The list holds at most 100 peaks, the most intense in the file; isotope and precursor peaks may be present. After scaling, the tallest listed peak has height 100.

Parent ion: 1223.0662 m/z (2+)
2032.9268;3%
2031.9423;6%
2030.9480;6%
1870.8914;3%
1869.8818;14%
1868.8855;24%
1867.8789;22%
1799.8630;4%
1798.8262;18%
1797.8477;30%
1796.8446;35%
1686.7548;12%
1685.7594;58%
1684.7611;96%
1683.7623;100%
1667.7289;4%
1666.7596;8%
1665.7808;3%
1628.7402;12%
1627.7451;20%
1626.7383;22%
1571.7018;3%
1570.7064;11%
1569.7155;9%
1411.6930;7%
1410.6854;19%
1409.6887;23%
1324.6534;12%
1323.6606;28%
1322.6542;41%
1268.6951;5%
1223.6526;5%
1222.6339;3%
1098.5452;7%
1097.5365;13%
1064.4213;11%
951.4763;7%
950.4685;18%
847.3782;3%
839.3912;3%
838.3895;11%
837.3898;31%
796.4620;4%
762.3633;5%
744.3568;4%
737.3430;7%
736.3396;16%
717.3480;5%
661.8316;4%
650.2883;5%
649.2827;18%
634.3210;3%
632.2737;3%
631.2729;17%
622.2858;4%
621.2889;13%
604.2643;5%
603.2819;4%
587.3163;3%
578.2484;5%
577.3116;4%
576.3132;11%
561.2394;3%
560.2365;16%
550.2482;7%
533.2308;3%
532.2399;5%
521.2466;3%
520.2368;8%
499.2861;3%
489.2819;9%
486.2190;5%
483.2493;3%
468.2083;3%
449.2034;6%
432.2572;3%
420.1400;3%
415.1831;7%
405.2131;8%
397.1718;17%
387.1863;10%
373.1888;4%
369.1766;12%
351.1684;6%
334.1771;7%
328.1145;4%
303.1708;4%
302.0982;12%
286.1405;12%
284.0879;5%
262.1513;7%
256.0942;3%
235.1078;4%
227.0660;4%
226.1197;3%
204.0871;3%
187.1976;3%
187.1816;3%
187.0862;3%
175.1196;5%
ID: EDGLYAIGGC[Carbamidomethyl]SPQFLTC[Carbamidomethyl]SGGISR 0.99
PTMs: carbamidomethylation on C10 and carbamidomethylation on C17
Molecular formula: C103H161N29O36S2
Matched intensity: 85%
Bonds covered: 18 of 22
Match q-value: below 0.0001
Order not shown by the fragments: E1-G3, P12-Q13, G20-I21
Matched peaks:
175.1196,y1+
226.1197,PQ internal
227.0660,b2-H2O+
235.1078,YA internal
262.1513,y2+
284.0879,b3-H2O+
286.1405,DGL internal
302.0982,b3+
334.1771,GLY internal
373.1888,PQF internal
387.1863,a4+
397.1718,b4-H2O+
405.2131,GLYA internal
415.1831,b4+
432.2572,y4+
449.2034,DGLY internal
489.2819,y5+
550.2482,a5+
560.2365,b5-H2O+
561.2394,b5-H2O+ isotope
576.3132,y6+
577.3116,y6+ isotope
578.2484,b5+
587.3163,PQFLT internal
621.2889,a6+
631.2729,b6-H2O+
632.2737,b6-H2O+ isotope
649.2827,b6+
650.2883,b6+ isotope
661.8316,y12++
736.3396,y7+
737.3430,y7+ isotope
744.3568,b7-H2O+
762.3633,b7+
837.3898,y8+
838.3895,y8+ isotope
839.3912,y8+ 2nd isotope
950.4685,y9+
951.4763,y9+ isotope
1097.5365,y10+
1098.5452,y10+ isotope
1322.6542,y12+
1323.6606,y12+ isotope
1324.6534,y12+ 2nd isotope
1409.6887,y13+
1410.6854,y13+ isotope
1411.6930,y13+ 2nd isotope
1569.7155,y14+
1570.7064,y14+ isotope
1571.7018,y14+ 2nd isotope
1626.7383,y15+
1627.7451,y15+ isotope
1628.7402,y15+ 2nd isotope
1683.7623,y16+
1684.7611,y16+ isotope
1685.7594,y16+ 2nd isotope
1686.7548,y16+ 3rd isotope
1796.8446,y17+
1797.8477,y17+ isotope
1867.8789,y18+
1868.8855,y18+ isotope
1869.8818,y18+ 2nd isotope
1870.8914,y18+ 3rd isotope
2030.9480,y19+
2031.9423,y19+ isotope

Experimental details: Proteins were subjected to digestion with trypsin. MS/MS fragmentation: HCD.